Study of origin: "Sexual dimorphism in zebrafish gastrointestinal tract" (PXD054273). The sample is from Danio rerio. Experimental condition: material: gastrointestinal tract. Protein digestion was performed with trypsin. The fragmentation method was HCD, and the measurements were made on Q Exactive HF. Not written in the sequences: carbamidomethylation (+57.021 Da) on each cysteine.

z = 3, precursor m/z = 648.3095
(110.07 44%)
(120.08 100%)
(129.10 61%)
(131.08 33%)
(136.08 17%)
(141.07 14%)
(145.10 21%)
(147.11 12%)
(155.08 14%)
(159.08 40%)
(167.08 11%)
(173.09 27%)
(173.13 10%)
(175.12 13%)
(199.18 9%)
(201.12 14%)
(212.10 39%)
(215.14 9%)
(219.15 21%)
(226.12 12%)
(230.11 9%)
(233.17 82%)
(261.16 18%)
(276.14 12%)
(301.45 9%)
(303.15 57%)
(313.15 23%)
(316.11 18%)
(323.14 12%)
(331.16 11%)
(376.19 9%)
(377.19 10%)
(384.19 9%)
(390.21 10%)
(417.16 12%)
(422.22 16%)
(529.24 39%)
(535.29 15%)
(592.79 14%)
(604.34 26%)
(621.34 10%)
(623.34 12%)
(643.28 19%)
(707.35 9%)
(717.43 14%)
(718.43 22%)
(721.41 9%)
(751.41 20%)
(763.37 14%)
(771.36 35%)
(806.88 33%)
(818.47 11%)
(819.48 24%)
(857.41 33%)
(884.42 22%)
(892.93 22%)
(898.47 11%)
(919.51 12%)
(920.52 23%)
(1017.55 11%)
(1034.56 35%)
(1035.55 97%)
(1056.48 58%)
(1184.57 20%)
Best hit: ASATAEDIKGDLQNPEHF 99%
Mods: none
Share of listed intensity explained: 51%
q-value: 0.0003
Source protein: NAD(P)H dehydrogenase [quinone] 1 (nqo1, A0A2R8PW65)
Residues: 49-66
Measured neutral mass: 1941.907 Da
Order taken from the database: A1-S2, E6-I8, G10-D11, L12-Q13, P15-E16, H17-F18
What each peak is: 303.15 -> y(2) | 529.24 -> y(4) | 643.28 -> y(5) | 884.42 -> y(7) | 1056.48 -> y(9) | 1184.57 -> y(10) | 592.79 -> y(10)²⁺ | 771.36 -> y(13)²⁺ | 806.88 -> y(14)²⁺ | 857.41 -> y(15)²⁺ | 892.93 -> y(16)²⁺ | 159.08 -> b(2) | 230.11 -> b(3) | 331.16 -> b(4) | 141.07 -> b(2)-H2O | 212.10 -> b(3)-H2O | 313.15 -> b(4)-H2O | 384.19 -> b(5)-H2O | 131.08 -> a(2) | 145.10 -> internal-AT-CO | 155.08 -> internal-AT-H2O | 173.09 -> internal-AT | 316.11 -> internal-AED | 417.16 -> internal-TAED | 110.07 -> immonium H | 120.08 -> immonium F